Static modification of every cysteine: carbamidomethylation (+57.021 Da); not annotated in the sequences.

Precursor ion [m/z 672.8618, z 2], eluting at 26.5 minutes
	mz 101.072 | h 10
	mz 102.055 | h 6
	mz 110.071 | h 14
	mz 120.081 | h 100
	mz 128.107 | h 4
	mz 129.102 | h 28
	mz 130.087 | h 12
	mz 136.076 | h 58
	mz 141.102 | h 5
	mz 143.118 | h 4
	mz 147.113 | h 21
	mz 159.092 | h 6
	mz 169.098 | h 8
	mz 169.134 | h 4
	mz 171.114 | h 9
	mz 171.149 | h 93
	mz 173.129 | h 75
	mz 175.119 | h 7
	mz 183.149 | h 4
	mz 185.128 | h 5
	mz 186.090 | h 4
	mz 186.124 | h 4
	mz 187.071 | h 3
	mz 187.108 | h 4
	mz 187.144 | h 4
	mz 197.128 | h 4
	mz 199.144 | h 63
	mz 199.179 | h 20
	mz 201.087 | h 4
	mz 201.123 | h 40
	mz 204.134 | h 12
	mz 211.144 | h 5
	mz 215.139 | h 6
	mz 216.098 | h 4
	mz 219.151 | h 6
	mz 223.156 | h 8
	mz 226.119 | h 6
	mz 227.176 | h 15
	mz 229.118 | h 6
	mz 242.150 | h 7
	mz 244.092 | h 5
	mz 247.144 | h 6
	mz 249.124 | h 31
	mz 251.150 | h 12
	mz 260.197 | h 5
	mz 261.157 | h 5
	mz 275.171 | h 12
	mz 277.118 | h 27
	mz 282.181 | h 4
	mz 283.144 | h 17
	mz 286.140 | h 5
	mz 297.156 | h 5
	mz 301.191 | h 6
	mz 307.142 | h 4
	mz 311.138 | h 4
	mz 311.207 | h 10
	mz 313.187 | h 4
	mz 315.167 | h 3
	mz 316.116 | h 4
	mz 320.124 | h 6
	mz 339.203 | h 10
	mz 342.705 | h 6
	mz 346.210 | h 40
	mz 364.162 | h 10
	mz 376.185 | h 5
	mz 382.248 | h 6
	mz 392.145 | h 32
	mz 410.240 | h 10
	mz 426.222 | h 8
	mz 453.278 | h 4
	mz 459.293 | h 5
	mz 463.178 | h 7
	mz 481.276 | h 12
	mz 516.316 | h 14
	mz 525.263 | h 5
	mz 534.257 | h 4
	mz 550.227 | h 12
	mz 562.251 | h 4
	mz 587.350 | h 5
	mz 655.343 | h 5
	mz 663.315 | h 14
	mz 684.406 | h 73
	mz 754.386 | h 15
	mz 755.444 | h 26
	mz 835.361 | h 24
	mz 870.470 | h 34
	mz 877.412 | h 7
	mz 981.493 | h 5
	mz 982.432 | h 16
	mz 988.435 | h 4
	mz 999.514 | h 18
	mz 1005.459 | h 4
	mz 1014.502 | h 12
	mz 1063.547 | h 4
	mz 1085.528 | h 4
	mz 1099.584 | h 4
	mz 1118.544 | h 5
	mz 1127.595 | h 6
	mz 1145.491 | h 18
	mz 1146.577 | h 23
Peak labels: imm. E = 102.06; imm. F = 120.08; y1-18 = 129.10; y1-17 = 130.09; internal-AP-28 = 141.10; internal-GI-28 = 143.12; y1 = 147.11; internal-AP = 169.10; internal-GI = 171.11; a2 = 171.15; internal-IA = 185.13; y2-18 = 186.12; internal-DA = 187.07; y2-17 = 187.11; b2 = 199.14; y2 = 204.13; internal-VF-28 = 219.15; internal-PAG = 226.12; internal-AGI = 242.15; internal-VF = 247.14; internal-FE-28 = 249.12; y3 = 275.17; internal-FE = 277.12; internal-APAG = 297.16; internal-AGIA = 313.19; internal-EDA = 316.12; internal-PAGI = 339.20; y8^2+ = 342.71; b3 = 346.21; internal-VFE = 376.19; internal-FED = 392.15; internal-PAGIA = 410.24; y5 = 459.29; internal-PAGIAA = 481.28; y6 = 516.32; y7 = 587.35; y8 = 684.41; y9 = 755.44; y10 = 870.47; b10 = 999.51; y12 = 1146.58
Top hit: VVFEDAPAGIAAGK (confidence 99%)
Precursor mass error: +0.4 ppm
Intensity explained: 57%
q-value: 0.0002
Measured neutral mass: 1343.709 Da
Specificity: one end was not made by the enzyme

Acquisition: Sample origin: Saccharomyces cerevisiae. Sample conditions: material: affinity-purified protein complexes from cell lysate; medium: YPD rich medium; time: grown to OD600 1.0; extract: anti-FLAG or IgG bead affinity purification, on-bead trypsin digest. Digest: trypsin. The instrument was Q Exactive HF, and the fragmentation method was HCD.